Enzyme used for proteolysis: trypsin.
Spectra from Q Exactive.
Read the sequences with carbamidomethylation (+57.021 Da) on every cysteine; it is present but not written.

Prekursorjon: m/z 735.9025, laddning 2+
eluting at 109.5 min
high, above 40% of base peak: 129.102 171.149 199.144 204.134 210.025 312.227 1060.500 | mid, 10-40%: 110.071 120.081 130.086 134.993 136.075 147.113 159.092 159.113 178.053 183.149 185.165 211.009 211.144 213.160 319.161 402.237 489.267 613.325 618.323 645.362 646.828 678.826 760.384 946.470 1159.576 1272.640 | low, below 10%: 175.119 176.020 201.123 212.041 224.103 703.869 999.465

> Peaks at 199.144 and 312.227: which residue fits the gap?
The residue matching the gap of 113.083 is leucine or isoleucine (L/I), residue mass 113.084.

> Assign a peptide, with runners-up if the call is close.
#1 VVIVNWDGVSPSAK | near certain

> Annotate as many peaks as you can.
y_1 +K	147.113
y_4 +PSA	402.237
y_5 +S	489.267
y_7 +GV	645.362
y_8 +D	760.384
y_9 +W	946.470
y_10 +N	1060.500
y_11 +V	1159.576
y_12 +I	1272.640
b_2 +VV	199.144
b_3 +I	312.227
y_1-H2O	129.102
y_1-NH3	130.086
y_2-NH3	201.123
a_2	171.149
int(VI-CO)	185.165
int(VI)	213.160
immonium W	159.092

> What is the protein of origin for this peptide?
Regucalcin (regucalcin-RD, C6TP78), residues 101 to 114 (other genes whose proteins hold it: 1).

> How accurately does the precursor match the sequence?
Theory gives m/z 735.9012; the error is then +1.8 ppm.